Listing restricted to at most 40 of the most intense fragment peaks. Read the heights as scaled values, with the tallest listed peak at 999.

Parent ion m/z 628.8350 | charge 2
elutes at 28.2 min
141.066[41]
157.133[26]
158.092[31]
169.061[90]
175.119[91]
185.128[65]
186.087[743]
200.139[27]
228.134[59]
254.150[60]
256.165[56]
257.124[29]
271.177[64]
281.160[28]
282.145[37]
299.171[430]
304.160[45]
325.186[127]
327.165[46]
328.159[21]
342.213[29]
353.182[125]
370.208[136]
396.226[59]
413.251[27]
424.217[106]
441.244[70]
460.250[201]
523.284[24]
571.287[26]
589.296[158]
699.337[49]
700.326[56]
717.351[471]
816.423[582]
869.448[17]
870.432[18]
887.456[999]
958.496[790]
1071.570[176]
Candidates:
#1 ANLAAVQEGVER (confident)
Intensity explained: 94%
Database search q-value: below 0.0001
Protein match: Uricase (SMACR_02127, A0A8S8ZWE1)
Observed mass: 1255.655 Da
Termini: one end was not made by the enzyme
Peak labels: y8 = 887.456; y9 = 958.496; b2 = 186.087; y7 = 816.423; y6 = 717.351; b3 = 299.171; y4 = 460.250; y10 = 1071.570; y5 = 589.296; b4 = 370.208; b4-NH3 = 353.182; b5-NH3 = 424.217; y1 = 175.119; b2-NH3 = 169.061; b5 = 441.244; internal LA = 185.128; a3 = 271.177; internal NL = 228.134; y6-NH3 = 700.326; internal LAA = 256.165; y6-H2O = 699.337; y2 = 304.160; b3-NH3 = 282.145; a2 = 158.092; a4 = 342.213; b3-H2O = 281.160; a5 = 413.251; internal NL-CO = 200.139; y5-H2O = 571.287; internal LA-CO = 157.133; b6-NH3 = 523.284; y8-NH3 = 870.432; y8-H2O = 869.448

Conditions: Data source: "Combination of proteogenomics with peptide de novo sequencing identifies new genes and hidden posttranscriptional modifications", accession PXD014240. Taxonomy: Sordaria macrospora. Experimental condition: strain: R19027 (wild type); genotype: wild type; genome: PRJNA391581; material: mycelium; time: 7 days; medium: BMM liquid medium; method: trypsin digestion, pH 8. Digestion protease: trypsin.